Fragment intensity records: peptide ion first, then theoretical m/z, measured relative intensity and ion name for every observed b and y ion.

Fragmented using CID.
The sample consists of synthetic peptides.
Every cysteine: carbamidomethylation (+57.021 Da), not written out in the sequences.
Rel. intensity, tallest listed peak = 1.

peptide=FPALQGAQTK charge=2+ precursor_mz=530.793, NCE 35
[
- 245.128 0.194 = b2
- 248.160 0.081 = y2
- 316.166 0.242 = b3
- 373.214 0.032 = y7++
- 376.219 0.065 = y3
- 408.732 0.032 = y8++
- 429.250 0.210 = b4
- 447.256 0.065 = y4
- 504.278 0.613 = y5
- 557.308 0.177 = b5
- 614.330 0.145 = b6
- 632.336 0.629 = y6
- 685.367 0.097 = b7
- 745.420 0.516 = y7
- 813.425 0.065 = b8
- 816.457 1.000 = y8
- 913.510 0.210 = y9
- 914.473 0.145 = b9
]

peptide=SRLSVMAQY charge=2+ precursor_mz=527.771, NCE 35
[
- 182.081 0.310 = y1
- 244.140 0.050 = b2
- 310.140 0.240 = y2
- 337.686 0.010 = b6++
- 357.224 0.030 = b3
- 373.205 0.270 = b7++
- 381.177 0.340 = y3
- 437.234 0.840 = b8++
- 444.257 0.080 = b4
- 512.217 0.280 = y4
- 543.325 0.470 = b5
- 611.286 0.050 = y5
- 674.365 0.710 = b6
- 698.318 0.020 = y6
- 745.403 0.540 = b7
- 811.402 0.070 = y7
- 873.461 1.000 = b8
]

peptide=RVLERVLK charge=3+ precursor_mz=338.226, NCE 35
[
- 130.602 0.010 = y2++
- 147.113 0.120 = y1
- 185.134 0.020 = b3++
- 249.655 0.020 = b4++
- 256.177 0.040 = b2
- 258.187 0.130 = y4++
- 260.197 0.030 = y2
- 327.706 0.300 = b5++
- 359.265 0.020 = y3
- 369.261 0.070 = b3
- 377.240 0.380 = b6++
- 379.250 0.010 = y6++
- 428.784 0.010 = y7++
- 433.782 1.000 = b7++
- 498.303 0.160 = b4
]

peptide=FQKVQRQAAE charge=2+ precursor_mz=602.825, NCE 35
[
- 219.098 0.020 = y2
- 276.134 0.180 = b2
- 290.135 0.020 = y3
- 401.214 0.020 = y7++
- 404.229 0.070 = b3
- 418.193 0.030 = y4
- 458.262 0.060 = b7++
- 465.262 0.420 = y8++
- 493.780 0.360 = b8++
- 503.298 0.160 = b4
- 529.299 1.000 = b9++
- 574.294 0.170 = y5
- 631.356 0.040 = b5
- 702.353 0.350 = y6
- 787.457 0.040 = b6
- 801.421 0.430 = y7
- 915.516 0.050 = b7
- 929.516 0.350 = y8
- 986.553 0.070 = b8
- 1057.575 0.040 = y9
]

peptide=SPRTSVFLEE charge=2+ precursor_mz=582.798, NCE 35
[
- 277.103 0.140 = y2
- 341.193 0.030 = b3
- 390.187 0.150 = y3
- 442.241 0.020 = b4
- 444.751 0.110 = b8++
- 509.272 1.000 = b9++
- 529.273 0.020 = b5
- 537.255 0.210 = y4
- 539.282 0.020 = y9++
- 628.341 0.280 = b6
- 636.324 0.010 = y5
- 775.410 0.300 = b7
- 824.404 0.010 = y7
- 888.494 0.610 = b8
- 1017.536 0.230 = b9
]

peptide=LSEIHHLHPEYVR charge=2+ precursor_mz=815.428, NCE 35
[
- 274.187 0.020 = y2
- 330.166 0.030 = b3
- 400.706 0.010 = y6++
- 415.730 0.020 = b7++
- 437.251 0.100 = y3
- 443.250 0.040 = b4
- 484.259 0.020 = b8++
- 525.778 0.080 = y8++
- 566.293 0.030 = y4
- 580.309 0.220 = b5
- 594.307 0.320 = y9++
- 597.307 0.020 = b10++
- 650.849 0.320 = y10++
- 663.346 1.000 = y5
- 678.838 0.020 = b11++
- 715.370 0.070 = y11++
- 717.368 0.360 = b6
- 728.373 0.040 = b12++
- 758.886 0.070 = y12++
- 800.405 0.980 = y6
- 830.452 0.410 = b7
- 913.489 0.670 = y7
- 967.511 0.560 = b8
- 1050.548 0.730 = y8
- 1064.564 0.010 = b9
- 1187.607 0.190 = y9
- 1193.606 0.060 = b10
- 1356.670 0.020 = b11
- 1455.738 0.080 = b12
]

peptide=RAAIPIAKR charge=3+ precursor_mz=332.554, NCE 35
[
- 175.119 0.060 = y1
- 187.629 0.030 = y3++
- 255.163 0.240 = b5++
- 292.698 1.000 = y5++
- 299.183 0.220 = b3
- 303.214 0.070 = y2
- 374.251 0.580 = y3
- 384.758 0.090 = y7++
- 411.271 0.010 = b8++
- 412.267 0.940 = b4
- 420.277 0.030 = y8++
- 487.335 0.170 = y4
- 584.388 0.160 = y5
- 622.404 0.030 = b6
]

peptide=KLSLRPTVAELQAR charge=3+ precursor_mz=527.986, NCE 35
[
- 242.186 0.010 = b2
- 374.215 0.020 = y3
- 448.290 0.010 = b8++
- 483.808 0.010 = b9++
- 487.299 0.060 = y4
- 492.777 0.010 = y9++
- 548.330 0.020 = b10++
- 570.828 0.020 = y10++
- 616.341 0.030 = y5
- 627.370 0.040 = y11++
- 670.886 0.860 = y12++
- 687.378 0.030 = y6
- 727.428 1.000 = y13++
- 984.547 0.010 = y9
]

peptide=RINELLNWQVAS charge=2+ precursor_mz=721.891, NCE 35
[
- 276.155 0.010 = y3
- 384.235 0.010 = b3
- 404.214 0.030 = y4
- 513.278 0.020 = b4
- 520.288 0.040 = b8++
- 584.317 0.170 = b9++
- 590.293 0.070 = y5
- 626.362 0.080 = b5
- 633.851 1.000 = b10++
- 669.370 0.440 = b11++
- 704.336 0.180 = y6
- 739.446 0.180 = b6
- 817.420 0.030 = y7
- 853.489 0.150 = b7
- 930.504 0.010 = y8
- 1039.568 0.130 = b8
- 1167.627 0.150 = b9
- 1266.695 0.050 = b10
]

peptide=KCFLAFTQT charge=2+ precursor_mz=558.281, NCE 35
[
- 248.124 0.050 = y2
- 289.133 0.010 = b2
- 349.172 0.180 = y3
- 384.199 0.010 = b6++
- 434.723 0.110 = b7++
- 436.201 0.040 = b3
- 496.240 0.220 = y4
- 498.752 0.300 = b8++
- 549.285 1.000 = b4
- 567.277 0.050 = y5
- 620.323 0.400 = b5
- 680.361 0.030 = y6
- 767.391 0.490 = b6
- 827.430 0.020 = y7
- 868.439 0.170 = b7
- 996.497 0.090 = b8
]

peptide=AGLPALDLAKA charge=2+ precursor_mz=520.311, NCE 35
[
- 218.150 0.040 = y2
- 242.150 0.110 = b3
- 289.187 0.010 = y3
- 339.203 0.010 = b4
- 399.740 1.000 = y8++
- 402.271 0.030 = y4
- 410.240 0.050 = b5
- 456.282 0.110 = y9++
- 475.787 0.070 = b10++
- 484.792 0.010 = y10++
- 523.324 0.030 = b6
- 630.382 0.040 = y6
- 638.351 0.020 = b7
- 701.419 0.030 = y7
- 751.435 0.020 = b8
- 798.472 0.670 = y8
- 822.472 0.140 = b9
]

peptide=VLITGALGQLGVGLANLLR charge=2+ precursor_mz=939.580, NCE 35
[
- 288.203 0.050 = y2
- 326.244 0.010 = b3
- 401.287 0.050 = y3
- 427.292 0.030 = b4
- 484.313 0.030 = b5
- 515.330 0.230 = y4
- 555.350 0.140 = b6
- 586.367 0.310 = y5
- 605.867 0.030 = y12++
- 662.409 0.020 = y13++
- 668.434 0.160 = b7
- 699.451 0.170 = y6
- 725.456 0.060 = b8
- 726.438 0.040 = y15++
- 756.473 0.850 = y7
- 776.962 0.080 = y16++
- 833.504 0.160 = y17++
- 853.514 0.280 = b9
- 855.541 0.300 = y8
- 912.562 1.000 = y9
- 966.598 0.370 = b10
- 1023.620 0.090 = b11
- 1025.647 0.300 = y10
- 1122.688 0.580 = b12
- 1153.705 0.150 = y11
- 1179.710 0.150 = b13
- 1210.727 0.600 = y12
- 1292.794 0.210 = b14
- 1323.811 0.200 = y13
- 1363.831 0.150 = b15
- 1394.848 0.070 = y14
- 1451.869 0.080 = y15
- 1477.874 0.070 = b16
- 1552.917 0.010 = y16
- 1590.958 0.120 = b17
- 1704.042 0.100 = b18
]